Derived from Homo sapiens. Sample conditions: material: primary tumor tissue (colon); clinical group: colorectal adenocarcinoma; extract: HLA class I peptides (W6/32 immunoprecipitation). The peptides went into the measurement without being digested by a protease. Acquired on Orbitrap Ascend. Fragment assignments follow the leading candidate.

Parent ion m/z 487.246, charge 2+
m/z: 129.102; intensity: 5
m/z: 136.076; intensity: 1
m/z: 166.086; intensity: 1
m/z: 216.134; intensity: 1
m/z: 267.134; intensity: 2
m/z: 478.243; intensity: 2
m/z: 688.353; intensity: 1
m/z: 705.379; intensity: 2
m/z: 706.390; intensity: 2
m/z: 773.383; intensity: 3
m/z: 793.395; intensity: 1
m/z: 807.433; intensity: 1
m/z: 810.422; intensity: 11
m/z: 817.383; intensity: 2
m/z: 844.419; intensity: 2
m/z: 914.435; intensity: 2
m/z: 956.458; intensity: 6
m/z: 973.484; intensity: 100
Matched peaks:
817.383  y7
705.379  b6
688.353  b6-NH3
478.243  prec-H2O++
973.484  prec
136.076  Imm-Y
Call: RAFSSRSY
Match confidence: 0.90
PTMs: none
Chemical formula: C42H64N14O13
Monoisotopic mass: 972.4777 Da
Share of listed intensity explained: 74%
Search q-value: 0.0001
From protein: Keratin, type II cytoskeletal 8 (KRT8, P05787)
Protein positions: 18-25
Protein's organism: Homo sapiens
Precursor neutral mass: 972.477 Da
Residues whose order the peaks leave open: A2-R6, S7-Y8
Likely interfering peptide: KAYGASKTF/2 at m/z 486.76, with y1 166.086, y2 267.134, b7 706.390, y7 773.383, b8 807.433, y8 844.419